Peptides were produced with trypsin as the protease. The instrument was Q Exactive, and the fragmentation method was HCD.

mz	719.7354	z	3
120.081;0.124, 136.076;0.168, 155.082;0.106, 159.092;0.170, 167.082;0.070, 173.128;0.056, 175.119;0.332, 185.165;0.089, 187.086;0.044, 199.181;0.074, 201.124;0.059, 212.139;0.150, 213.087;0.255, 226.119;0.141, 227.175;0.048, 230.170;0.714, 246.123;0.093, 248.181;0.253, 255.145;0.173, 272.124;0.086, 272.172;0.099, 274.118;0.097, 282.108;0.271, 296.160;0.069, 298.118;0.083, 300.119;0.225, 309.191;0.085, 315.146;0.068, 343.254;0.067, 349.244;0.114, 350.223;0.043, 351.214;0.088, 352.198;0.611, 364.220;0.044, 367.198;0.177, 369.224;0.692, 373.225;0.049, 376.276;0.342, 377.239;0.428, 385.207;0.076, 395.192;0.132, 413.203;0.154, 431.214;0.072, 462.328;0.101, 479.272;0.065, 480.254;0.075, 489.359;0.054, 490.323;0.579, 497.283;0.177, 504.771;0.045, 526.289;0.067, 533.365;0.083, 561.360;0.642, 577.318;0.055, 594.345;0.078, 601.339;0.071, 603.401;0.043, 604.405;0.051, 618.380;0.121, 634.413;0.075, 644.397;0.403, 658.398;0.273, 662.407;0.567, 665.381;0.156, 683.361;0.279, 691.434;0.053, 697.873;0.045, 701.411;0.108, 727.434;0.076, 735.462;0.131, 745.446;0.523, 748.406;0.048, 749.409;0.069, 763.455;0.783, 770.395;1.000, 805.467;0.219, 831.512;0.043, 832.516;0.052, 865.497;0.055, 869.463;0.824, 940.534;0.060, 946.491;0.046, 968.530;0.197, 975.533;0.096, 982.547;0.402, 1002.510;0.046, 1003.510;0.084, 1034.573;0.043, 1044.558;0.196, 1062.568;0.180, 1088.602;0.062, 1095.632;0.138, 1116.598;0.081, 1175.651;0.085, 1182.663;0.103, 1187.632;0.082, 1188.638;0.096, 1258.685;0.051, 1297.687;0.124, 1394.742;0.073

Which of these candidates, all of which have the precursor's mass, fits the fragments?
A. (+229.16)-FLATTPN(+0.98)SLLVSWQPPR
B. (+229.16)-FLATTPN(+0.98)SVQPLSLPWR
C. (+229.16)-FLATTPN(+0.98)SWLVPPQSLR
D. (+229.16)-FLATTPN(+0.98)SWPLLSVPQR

(+229.16)-FLATTPN(+0.98)SLLVSWQPPR, labeled A.

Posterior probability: 99%
Fragment annotation: {"F immonium": 120.08, "W immonium": 159.09, "int SL-CO": 173.13, "y1": 175.12, "int LL-CO": 199.18, "int SL": 201.12, "int PN(+0.98)": 213.09, "int QP": 226.12, "int LL": 227.18, "tag ion": 230.17, "int SW-CO": 246.12, "y2-NH3": 255.15, "y2": 272.17, "int SW": 274.12, "int PN(+0.98)S-H2O": 282.11, "int PN(+0.98)S": 300.12, "int WQ": 315.15, "a1": 349.24, "y3-H2O": 351.21, "y3-NH3": 352.20, "y3": 369.22, "b1": 377.24, "int PN(+0.98)SL": 413.20, "a2": 462.33, "y4-H2O": 479.27, "y4-NH3": 480.25, "b2": 490.32, "y4": 497.28, "int PN(+0.98)SLL": 526.29, "a3": 533.37, "b3": 561.36, "a4": 634.41, "b4-H2O": 644.40, "b4": 662.41, "y5": 683.36, "y12^2": 697.87, "a5": 735.46, "b5-H2O": 745.45, "y13^2": 748.41, "b5": 763.46, "y6": 770.40, "y7": 869.46, "b7": 975.53, "y8": 982.55, "a8": 1034.57, "b8-H2O": 1044.56, "b8": 1062.57, "y9": 1095.63, "b9": 1175.65, "y10": 1182.66, "y11": 1297.69, "y12": 1394.74}